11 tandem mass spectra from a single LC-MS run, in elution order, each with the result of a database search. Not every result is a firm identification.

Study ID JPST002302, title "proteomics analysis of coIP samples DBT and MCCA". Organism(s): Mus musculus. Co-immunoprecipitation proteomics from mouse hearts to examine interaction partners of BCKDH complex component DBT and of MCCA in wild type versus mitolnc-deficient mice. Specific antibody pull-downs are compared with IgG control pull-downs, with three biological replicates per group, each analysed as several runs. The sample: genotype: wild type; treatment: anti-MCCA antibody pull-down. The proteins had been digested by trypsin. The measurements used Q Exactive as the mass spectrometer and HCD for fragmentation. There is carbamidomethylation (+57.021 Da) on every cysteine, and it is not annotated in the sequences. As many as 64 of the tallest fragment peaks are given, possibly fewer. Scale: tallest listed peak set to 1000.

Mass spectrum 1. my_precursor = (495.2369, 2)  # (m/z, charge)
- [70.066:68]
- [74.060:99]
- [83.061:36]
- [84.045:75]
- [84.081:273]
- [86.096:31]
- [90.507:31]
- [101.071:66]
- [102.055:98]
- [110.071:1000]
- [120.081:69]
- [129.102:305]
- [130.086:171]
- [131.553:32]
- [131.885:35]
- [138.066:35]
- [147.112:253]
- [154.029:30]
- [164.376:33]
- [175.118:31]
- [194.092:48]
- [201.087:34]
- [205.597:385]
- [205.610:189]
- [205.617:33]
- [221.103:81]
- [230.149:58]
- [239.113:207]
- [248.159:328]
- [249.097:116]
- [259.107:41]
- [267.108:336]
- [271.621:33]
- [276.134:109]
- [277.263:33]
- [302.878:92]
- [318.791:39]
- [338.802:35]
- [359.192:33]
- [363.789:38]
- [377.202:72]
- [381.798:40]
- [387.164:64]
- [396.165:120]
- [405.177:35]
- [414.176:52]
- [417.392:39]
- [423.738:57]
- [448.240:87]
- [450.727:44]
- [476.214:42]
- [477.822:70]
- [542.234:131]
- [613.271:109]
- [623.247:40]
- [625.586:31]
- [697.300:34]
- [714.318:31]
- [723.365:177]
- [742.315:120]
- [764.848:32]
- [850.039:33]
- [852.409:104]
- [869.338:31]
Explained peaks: 147.112 = y1 +K, 248.159 = y2 +T, 377.202 = y3 +E, 448.240 = y4 +A, 723.365 = y6 +FQ, 852.409 = y7 +E, 267.108 = b2 +HE, 414.176 = b3 +F, 542.234 = b4 +Q, 271.621 = b4^2+, 613.271 = b5 +A, 742.315 = b6 +E, 129.102 = y1-H2O, 130.086 = y1-NH3, 230.149 = y2-H2O, 359.192 = y3-H2O, 249.097 = b2-H2O, 396.165 = b3-H2O, 239.113 = a2, 714.318 = a6, 201.087 = AE internal, 276.134 = FQ internal, 387.164 = EFQ-H2O internal, 405.177 = EFQ internal, 476.214 = EFQA internal, 74.060 = imm T, 84.045 = imm E-H2O, 84.081 = imm K-NH3, 101.071 = imm Q, 102.055 = imm E, 110.071 = imm H, 120.081 = imm F
ID: HEFQAETK (prob. 99%)
PTMs: none; Matched intensity: 72%

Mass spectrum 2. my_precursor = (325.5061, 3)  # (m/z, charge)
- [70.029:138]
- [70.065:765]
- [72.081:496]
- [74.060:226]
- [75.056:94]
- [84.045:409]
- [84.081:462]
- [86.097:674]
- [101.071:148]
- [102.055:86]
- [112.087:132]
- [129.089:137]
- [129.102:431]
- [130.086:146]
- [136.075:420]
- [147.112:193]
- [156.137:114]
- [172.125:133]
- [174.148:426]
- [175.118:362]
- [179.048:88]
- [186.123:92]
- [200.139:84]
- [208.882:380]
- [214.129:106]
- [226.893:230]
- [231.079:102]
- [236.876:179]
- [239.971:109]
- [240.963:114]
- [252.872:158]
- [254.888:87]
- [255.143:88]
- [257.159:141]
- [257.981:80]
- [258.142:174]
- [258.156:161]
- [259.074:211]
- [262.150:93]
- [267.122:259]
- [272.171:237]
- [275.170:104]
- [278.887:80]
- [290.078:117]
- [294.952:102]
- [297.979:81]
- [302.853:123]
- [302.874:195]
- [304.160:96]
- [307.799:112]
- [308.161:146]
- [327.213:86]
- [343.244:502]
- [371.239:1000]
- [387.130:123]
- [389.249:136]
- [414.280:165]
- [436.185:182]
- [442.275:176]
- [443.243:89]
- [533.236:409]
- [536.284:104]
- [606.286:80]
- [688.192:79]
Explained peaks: 175.118 = y1 +R, 272.171 = y2 +P, 371.239 = y3 +V, 186.123 = y3^2+, 442.275 = y4 +A, 257.159 = y5^2+ +A, 258.142 = b2 +EK, 533.236 = b5 +GM(+15.99)A, 267.122 = b5^2+, 255.143 = y2-NH3, 102.055 = a1, 70.065 = imm P, 72.081 = imm V, 84.045 = imm E-H2O, 84.081 = imm K-NH3, 112.087 = imm R-NH3
ID: EKGM(+15.99)AAVPR (prob. 95%)
PTMs: oxidation on M4; Matched intensity: 39%

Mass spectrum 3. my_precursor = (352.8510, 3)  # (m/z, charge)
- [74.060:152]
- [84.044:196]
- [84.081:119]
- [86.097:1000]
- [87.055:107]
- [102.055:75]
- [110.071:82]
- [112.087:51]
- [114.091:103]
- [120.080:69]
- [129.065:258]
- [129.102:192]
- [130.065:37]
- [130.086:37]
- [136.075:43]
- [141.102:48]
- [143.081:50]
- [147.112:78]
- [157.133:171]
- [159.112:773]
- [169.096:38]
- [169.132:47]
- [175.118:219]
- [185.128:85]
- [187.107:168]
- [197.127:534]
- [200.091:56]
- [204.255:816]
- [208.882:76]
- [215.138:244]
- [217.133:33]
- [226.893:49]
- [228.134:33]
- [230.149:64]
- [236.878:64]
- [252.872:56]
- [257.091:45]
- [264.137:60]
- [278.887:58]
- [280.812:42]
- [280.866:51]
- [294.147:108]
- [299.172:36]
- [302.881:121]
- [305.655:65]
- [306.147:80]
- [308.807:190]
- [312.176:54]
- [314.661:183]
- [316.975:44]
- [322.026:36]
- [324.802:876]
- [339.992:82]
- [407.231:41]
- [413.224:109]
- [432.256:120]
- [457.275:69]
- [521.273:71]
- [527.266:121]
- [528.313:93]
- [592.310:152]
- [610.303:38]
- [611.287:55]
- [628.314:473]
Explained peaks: -
ID: unassigned

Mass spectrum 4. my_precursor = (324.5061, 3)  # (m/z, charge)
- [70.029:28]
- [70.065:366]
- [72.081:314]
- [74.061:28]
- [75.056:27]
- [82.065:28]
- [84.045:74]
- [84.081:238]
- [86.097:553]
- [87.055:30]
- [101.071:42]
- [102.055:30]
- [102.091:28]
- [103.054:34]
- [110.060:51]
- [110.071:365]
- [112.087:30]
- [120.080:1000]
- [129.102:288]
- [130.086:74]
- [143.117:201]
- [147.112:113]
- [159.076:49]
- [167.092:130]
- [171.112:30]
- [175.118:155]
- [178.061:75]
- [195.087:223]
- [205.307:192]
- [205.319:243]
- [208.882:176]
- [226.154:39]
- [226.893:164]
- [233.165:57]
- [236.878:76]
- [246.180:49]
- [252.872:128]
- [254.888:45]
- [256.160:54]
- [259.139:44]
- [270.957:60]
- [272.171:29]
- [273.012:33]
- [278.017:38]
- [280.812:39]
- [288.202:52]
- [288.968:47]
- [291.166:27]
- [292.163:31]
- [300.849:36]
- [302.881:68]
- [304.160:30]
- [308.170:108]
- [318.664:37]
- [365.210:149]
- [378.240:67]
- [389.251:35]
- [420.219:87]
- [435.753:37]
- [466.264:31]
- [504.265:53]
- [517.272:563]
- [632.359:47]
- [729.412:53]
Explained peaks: 175.118 = y1 +R, 420.219 = y4 +SGT, 517.272 = y5 +P, 259.139 = y5^2+, 318.664 = y6-H2O^2+, 233.165 = a2, 143.117 = LG-CO internal, 159.076 = GT internal, 167.092 = GH-CO internal, 171.112 = LG internal, 195.087 = GH internal, 308.170 = LGH internal, 70.065 = imm P, 74.061 = imm T, 86.097 = imm L/I, 110.071 = imm H, 112.087 = imm R-NH3, 120.080 = imm F
ID: FLGHPSGTR (prob. 80%)

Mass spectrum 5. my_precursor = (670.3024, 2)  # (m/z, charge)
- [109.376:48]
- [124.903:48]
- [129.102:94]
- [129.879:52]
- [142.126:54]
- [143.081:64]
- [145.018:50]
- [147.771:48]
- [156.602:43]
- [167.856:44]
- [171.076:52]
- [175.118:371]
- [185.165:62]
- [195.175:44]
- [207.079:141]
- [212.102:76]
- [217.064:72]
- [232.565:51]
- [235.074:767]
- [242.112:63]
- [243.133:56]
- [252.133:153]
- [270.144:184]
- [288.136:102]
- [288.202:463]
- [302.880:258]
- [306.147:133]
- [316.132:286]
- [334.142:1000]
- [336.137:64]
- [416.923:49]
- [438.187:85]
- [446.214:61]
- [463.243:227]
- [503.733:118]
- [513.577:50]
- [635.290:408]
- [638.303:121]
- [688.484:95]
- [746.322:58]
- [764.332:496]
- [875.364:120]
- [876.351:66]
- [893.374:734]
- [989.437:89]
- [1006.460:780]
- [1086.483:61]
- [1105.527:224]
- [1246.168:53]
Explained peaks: 175.118 = y1 +R, 463.243 = y3 +CK, 635.290 = y5 +GD, 764.332 = y6 +E, 893.374 = y7 +E, 1006.460 = y8 +I, 503.733 = y8^2+, 1105.527 = y9 +V, 235.074 = b2 +M(+15.99)S, 334.142 = b3 +V, 446.214 = y3-NH3, 746.322 = y6-H2O, 875.364 = y7-H2O, 876.351 = y7-NH3, 438.187 = y7-H2O^2+, 989.437 = y8-NH3, 171.076 = b2-CH4SO, 217.064 = b2-H2O, 270.144 = b3-CH4SO, 316.132 = b3-H2O, 207.079 = a2, 306.147 = a3, 638.303 = parent-CH4SO^2+, 243.133 = IE internal
ID: M(+15.99)SVIEEGDCKR (prob. 99%)
PTMs: oxidation on M1; Matched intensity: 75%

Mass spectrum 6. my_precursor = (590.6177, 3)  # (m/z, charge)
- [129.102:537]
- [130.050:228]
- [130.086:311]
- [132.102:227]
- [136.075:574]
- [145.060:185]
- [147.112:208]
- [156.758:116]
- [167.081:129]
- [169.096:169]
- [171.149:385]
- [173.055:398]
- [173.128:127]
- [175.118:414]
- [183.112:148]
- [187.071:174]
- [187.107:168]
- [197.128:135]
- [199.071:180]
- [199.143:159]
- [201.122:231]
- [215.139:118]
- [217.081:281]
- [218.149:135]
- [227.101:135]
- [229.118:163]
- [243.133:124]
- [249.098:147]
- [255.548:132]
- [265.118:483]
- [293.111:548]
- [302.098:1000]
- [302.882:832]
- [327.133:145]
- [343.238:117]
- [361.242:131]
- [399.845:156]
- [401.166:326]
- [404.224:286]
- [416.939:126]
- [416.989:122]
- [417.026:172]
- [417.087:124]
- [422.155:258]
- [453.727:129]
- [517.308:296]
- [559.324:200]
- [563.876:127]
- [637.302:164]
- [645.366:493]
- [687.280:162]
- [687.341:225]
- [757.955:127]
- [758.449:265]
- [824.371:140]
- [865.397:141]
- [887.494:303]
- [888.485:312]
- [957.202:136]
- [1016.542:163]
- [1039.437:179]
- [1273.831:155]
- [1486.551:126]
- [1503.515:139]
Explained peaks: -
ID: no confident match

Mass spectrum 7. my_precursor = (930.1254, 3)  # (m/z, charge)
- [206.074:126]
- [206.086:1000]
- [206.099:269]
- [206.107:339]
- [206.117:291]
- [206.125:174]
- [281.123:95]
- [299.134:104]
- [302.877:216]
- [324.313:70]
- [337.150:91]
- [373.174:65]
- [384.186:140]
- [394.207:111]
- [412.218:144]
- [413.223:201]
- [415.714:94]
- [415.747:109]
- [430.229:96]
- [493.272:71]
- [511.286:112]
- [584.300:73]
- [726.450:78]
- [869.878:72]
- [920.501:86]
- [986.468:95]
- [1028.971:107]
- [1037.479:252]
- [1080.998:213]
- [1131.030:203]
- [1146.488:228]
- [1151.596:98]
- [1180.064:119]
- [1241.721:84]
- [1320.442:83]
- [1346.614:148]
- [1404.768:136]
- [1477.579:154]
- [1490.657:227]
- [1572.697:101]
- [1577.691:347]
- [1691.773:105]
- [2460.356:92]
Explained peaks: 413.223 = y3 +HTR, 986.468 = y9, 1146.488 = y10 +C, 1346.614 = y12 +SL, 1490.657 = y14 +GS, 1577.691 = y15 +S, 1037.479 = y20^2+, 1080.998 = y21^2+ +S, 1180.064 = y23^2+ +VV, 430.229 = b5, 1028.971 = y20-NH3^2+, 299.134 = b4-H2O, 412.218 = b5-H2O, 511.286 = b6-H2O, 384.186 = PSAQ internal, 584.300 = PSAQLS internal
ID: GASTLVVSPSAQLSGSSLCGSNVTDHTR (prob. 90%)
PTMs: only the fixed ones; Matched intensity: 37%

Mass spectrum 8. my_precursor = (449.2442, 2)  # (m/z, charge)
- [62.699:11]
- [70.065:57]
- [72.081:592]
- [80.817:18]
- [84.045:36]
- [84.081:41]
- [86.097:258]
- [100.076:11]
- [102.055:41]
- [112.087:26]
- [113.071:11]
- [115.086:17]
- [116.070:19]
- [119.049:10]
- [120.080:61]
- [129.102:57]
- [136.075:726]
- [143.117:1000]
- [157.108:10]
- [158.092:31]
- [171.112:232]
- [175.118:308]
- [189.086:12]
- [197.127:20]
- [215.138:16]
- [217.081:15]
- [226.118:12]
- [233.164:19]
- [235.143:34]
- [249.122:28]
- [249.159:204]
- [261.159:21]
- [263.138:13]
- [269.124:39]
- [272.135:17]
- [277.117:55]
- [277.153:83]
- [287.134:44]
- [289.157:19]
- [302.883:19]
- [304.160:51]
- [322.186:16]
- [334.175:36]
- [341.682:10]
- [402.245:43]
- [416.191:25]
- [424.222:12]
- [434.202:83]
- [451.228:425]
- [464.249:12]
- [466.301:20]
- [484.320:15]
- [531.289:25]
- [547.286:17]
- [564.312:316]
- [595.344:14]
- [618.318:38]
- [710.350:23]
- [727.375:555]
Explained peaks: 175.118 = y1 +R, 322.186 = y2 +F, 451.228 = y3 +E, 564.312 = y4 +L, 727.375 = y5 +Y, 171.112 = b2 +IG, 334.175 = b3 +Y, 157.108 = y1-H2O, 158.092 = y1-NH3, 434.202 = y3-NH3, 547.286 = y4-NH3, 710.350 = y5-NH3, 143.117 = a2, 249.122 = EF-CO internal, 249.159 = YL-CO internal, 277.117 = EF internal, 277.153 = YL internal, 84.045 = imm E-H2O, 86.097 = imm L/I, 102.055 = imm E, 112.087 = imm R-NH3, 120.080 = imm F, 136.075 = imm Y
ID: IGYLEFR (prob. 95%)
PTMs: none; Matched intensity: 76%

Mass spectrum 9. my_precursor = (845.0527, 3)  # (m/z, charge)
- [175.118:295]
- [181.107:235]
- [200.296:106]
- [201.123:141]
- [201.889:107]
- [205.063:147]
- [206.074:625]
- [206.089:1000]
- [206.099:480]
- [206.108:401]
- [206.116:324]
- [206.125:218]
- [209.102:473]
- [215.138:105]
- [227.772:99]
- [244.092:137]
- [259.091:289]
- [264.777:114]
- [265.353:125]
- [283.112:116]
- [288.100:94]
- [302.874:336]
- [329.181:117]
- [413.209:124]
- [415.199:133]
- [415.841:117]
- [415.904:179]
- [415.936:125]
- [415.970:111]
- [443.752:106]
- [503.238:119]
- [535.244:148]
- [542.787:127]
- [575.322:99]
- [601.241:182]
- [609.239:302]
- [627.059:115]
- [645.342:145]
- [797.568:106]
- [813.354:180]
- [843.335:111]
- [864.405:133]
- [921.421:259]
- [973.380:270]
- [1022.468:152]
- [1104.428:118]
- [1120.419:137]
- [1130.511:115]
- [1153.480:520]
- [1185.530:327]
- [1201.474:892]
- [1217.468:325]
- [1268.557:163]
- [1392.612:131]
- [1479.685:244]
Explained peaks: -
ID: no confident match

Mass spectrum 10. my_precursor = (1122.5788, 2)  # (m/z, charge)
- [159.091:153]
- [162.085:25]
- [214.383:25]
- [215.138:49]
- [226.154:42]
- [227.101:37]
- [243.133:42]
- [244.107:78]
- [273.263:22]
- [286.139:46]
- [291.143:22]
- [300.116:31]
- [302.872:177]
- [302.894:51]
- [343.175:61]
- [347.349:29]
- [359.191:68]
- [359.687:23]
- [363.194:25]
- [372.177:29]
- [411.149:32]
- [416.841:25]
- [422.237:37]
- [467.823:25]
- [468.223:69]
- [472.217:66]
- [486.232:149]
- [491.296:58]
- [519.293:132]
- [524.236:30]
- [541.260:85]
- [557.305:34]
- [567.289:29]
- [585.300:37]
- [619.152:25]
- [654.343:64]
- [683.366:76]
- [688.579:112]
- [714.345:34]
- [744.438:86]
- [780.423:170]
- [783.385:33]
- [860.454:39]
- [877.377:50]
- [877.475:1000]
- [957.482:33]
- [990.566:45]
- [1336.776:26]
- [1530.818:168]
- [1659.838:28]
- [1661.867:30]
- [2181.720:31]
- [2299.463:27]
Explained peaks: 359.191 = y3 +PKD, 683.366 = y6 +PNL, 780.423 = y7 +P, 877.475 = y8 +P, 990.566 = y9 +I, 1530.818 = y14, 1659.838 = y15 +E, 243.133 = b2 +EI, 486.232 = b4 +WG, 585.300 = b5 +V, 714.345 = b6 +E, 860.454 = y8-NH3, 468.223 = b4-H2O, 567.289 = b5-H2O, 215.138 = a2, 557.305 = a5, 226.154 = PK internal, 227.101 = EP internal, 244.107 = WG internal, 286.139 = GVE internal, 300.116 = PSD internal, 343.175 = WGV internal, 422.237 = PPNL internal, 472.217 = WGVE internal, 519.293 = PPPNL internal, 541.260 = PSDLQ internal, 654.343 = PSDLQI internal, 159.091 = imm W
ID: EIWGVEPSDLQIPPPNLPKD (prob. 90%)
PTMs: none; Matched intensity: 73%

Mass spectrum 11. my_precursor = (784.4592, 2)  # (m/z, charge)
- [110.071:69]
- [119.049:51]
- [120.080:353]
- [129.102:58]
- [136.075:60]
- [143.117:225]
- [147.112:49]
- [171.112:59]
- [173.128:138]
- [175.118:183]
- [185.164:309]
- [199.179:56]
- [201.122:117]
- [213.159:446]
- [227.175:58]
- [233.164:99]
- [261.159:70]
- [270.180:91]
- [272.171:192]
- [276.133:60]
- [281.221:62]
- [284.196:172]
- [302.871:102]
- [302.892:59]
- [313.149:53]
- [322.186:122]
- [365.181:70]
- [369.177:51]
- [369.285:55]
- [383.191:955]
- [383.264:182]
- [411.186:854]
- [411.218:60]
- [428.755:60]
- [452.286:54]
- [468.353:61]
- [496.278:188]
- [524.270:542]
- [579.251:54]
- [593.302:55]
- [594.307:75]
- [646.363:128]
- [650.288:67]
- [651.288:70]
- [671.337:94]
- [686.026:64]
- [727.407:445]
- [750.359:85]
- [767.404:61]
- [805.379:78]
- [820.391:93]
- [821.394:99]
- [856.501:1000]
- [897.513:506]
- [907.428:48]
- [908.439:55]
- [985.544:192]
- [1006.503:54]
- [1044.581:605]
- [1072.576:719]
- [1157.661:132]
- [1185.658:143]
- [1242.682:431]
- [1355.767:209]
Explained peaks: 175.118 = y1 +R, 272.171 = y2 +P, 646.363 = y5 +FQV, 856.501 = y7 +PI, 428.755 = y7^2+, 985.544 = y8 +E, 1072.576 = y9 +S, 1185.658 = y10 +L, 1242.682 = y11 +G, 1355.767 = y12 +L, 213.159 = b2 +VL, 383.264 = b4 +LG, 185.164 = a2, 284.196 = LLG internal, 120.080 = imm F
ID: VLLGLSEPIFQVPR (prob. 99%)
PTMs: none; Matched intensity: 39%